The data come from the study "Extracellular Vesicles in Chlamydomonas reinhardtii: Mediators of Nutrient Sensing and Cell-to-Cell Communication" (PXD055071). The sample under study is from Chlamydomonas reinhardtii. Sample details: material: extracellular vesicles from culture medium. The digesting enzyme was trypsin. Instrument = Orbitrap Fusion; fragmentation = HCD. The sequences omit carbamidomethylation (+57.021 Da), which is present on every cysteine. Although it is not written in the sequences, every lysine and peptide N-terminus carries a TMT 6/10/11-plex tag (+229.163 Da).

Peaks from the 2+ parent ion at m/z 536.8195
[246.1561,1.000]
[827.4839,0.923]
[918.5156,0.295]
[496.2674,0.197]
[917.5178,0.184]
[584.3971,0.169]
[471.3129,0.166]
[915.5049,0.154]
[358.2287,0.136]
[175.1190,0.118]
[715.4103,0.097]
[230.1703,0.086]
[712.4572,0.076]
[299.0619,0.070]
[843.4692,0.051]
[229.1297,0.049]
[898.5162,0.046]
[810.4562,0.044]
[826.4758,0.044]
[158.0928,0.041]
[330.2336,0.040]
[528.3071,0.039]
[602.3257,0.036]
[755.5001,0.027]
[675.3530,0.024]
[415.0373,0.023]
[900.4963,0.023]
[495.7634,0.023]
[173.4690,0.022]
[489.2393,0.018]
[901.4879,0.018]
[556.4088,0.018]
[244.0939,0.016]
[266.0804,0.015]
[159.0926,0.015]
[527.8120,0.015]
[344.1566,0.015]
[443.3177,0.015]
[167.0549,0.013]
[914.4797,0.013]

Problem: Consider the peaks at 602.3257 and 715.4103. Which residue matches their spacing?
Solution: The difference is 113.0846, which corresponds to leucine or isoleucine (L/I), residue mass 113.0841.

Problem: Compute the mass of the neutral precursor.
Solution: 1071.624 Da, i.e. (m/z − 1.00728) × 2.

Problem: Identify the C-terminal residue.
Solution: Residue: arginine (R).

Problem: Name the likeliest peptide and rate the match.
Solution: QLIQDAR [98%]

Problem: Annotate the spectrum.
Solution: 158.0928 y1-17; 175.1190 y1; 229.1297 y2-17; 230.1703 tag ion; 244.0939 internal-QD; 246.1561 y2; 330.2336 a1; 344.1566 y3-17; 358.2287 b1; 443.3177 a2; 471.3129 b2; 489.2393 y4; 527.8120 precursor-18^2+; 528.3071 precursor-17^2+; 584.3971 b3; 602.3257 y5; 712.4572 b4; 715.4103 y6; 810.4562 b5-17; 827.4839 b5; 898.5162 b6